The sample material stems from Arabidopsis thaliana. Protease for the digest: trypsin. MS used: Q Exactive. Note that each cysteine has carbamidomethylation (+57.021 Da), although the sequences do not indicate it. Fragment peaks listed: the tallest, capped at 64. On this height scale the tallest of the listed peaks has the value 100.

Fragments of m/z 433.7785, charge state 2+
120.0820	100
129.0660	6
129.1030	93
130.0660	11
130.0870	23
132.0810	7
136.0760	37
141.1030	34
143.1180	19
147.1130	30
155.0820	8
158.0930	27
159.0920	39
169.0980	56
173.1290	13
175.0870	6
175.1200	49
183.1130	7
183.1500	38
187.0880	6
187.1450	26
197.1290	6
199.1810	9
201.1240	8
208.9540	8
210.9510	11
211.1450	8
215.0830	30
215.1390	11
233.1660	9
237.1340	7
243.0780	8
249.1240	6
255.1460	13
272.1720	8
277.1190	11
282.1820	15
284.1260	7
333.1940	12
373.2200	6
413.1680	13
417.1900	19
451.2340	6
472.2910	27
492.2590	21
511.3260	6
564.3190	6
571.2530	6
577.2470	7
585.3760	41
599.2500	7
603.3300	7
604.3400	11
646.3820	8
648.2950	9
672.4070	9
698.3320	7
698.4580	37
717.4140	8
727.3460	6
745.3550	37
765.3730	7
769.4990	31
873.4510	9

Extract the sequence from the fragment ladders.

The neutral mass of the precursor (m/z 433.7785, 2+) is 865.542 Da.

The y-ion series, read from the C-terminus, with a start of 19.018 (water plus a proton):
y1 175.1200: +156.1022 = R
y2 272.1720: +97.0520 = P
y3 373.2200: +101.0480 = T
y4 472.2910: +99.0710 = V
y5 585.3760: +113.0850 = L/I
y6 698.4580: +113.0820 = L/I
y7 769.4990: +71.0410 = A
From the last y ion up to MH+: 97.05 = P

b fragments, read from the N-terminus, starting with one proton (1.007):
b2 169.0980: +168.0907 = possibly A + P (order not shown)
b3 282.1820: +113.0840 = L/I

The matched peptide reads PAIIVTPR and has a calculated mass of 865.539 Da. The mass differences alone cannot distinguish L from I.

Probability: 99%
Interpreted peaks: a(2) 141.10, y(1)-NH3 158.09, b(2) 169.10, y(1) 175.12, y(2)-NH3 255.15, y(2) 272.17, b(3) 282.18, y(3) 373.22, y(4) 472.29, y(5) 585.38, y(6) 698.46, y(7) 769.50